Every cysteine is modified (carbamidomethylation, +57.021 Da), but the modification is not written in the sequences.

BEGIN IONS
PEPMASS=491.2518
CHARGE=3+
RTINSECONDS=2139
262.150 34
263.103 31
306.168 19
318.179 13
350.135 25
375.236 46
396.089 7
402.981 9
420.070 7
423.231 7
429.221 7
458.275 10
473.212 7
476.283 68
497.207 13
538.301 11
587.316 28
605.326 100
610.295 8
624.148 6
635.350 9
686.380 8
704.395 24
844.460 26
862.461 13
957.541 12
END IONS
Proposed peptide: SFDFLGTVETLSR
Match confidence: 99%
Mods: none; Molecular formula: C66H102N16O22; Calculated monoisotopic mass: 1470.7355 Da; Error: -1.3 ppm; Intensity explained: 81%; Neutral mass: 1470.734 Da; Residues whose order the peaks leave open: S1-D3, G6-T7, S12-R13
Fragment matches:
* 262.15 = y2
* 375.24 = y3
* 476.28 = y4
* 605.33 = y5
* 704.40 = y6
* 862.46 = y8
* 350.14 = b3
* 497.21 = b4
* 610.30 = b5
* 458.28 = y4-H2O
* 587.32 = y5-H2O
* 686.38 = y6-H2O
* 844.46 = y8-H2O
* 957.54 = y9-H2O
* 263.10 = int FD

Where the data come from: The biological source of the sample is Myxococcus xanthus. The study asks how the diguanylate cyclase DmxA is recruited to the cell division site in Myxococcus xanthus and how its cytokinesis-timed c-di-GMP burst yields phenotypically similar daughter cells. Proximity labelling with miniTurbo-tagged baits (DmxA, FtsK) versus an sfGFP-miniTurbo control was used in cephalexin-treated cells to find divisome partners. Recorded for this sample: material: cells; treatment: biotin 100 µM and cephalexin 35 µg/ml; time: 4 h; medium: 1% CTT liquid medium; extract: streptavidin enrichment of biotinylated proteins, on-bead tryptic digest. Digestion was done with trypsin. Instrument = Orbitrap Exploris 480; fragmentation = HCD.